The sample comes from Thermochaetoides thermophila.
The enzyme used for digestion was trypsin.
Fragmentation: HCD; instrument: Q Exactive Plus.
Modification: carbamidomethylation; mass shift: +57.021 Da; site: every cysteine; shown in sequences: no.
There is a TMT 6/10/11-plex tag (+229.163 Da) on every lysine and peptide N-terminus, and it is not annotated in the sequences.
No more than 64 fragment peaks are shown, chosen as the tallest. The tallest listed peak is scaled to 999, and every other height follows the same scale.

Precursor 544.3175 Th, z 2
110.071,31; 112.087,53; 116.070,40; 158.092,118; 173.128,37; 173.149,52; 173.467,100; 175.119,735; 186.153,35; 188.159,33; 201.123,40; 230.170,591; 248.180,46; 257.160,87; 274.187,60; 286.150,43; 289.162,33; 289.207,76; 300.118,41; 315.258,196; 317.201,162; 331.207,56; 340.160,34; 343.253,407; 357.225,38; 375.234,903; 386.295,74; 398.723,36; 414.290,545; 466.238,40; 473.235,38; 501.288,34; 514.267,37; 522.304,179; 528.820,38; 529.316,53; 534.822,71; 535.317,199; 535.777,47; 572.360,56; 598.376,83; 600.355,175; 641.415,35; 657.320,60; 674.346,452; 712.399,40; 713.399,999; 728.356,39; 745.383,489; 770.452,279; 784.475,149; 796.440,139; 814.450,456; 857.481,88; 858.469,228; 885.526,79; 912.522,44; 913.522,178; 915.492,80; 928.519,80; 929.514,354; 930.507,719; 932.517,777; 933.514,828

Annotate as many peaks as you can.
- 175.119: y1 +R
- 274.187: y2 +V
- 375.234: y3 +T
- 674.346: y6 +PSD
- 745.383: y7 +A
- 343.253: b1 +L
- 414.290: b2 +A
- 598.376: b4 +PS
- 713.399: b5 +D
- 814.450: b6 +T
- 913.522: b7 +V
- 158.092: y1-NH3
- 257.160: y2-NH3
- 357.225: y3-H2O
- 473.235: y4-NH3
- 657.320: y6-NH3
- 728.356: y7-NH3
- 796.440: b6-H2O
- 315.258: a1
- 386.295: a2
- 885.526: a7
- 535.317: precursor-H2O^2+
- 173.128: int. TV-CO
- 201.123: int. TV
- 300.118: int. PSD
- 112.087: R-NH3 immonium
- 230.170: whole tag

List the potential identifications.
1. LAPSDTVR	0.99

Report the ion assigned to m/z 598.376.
The annotation at m/z 598.376 is b4, which stands for the first 4 residues (LAPS), charge 1+.

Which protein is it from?
3-hydroxyisobutyrate dehydrogenase (CTHT_0036890, G0S7M8, Chaetomium thermophilum), residues 49 to 56.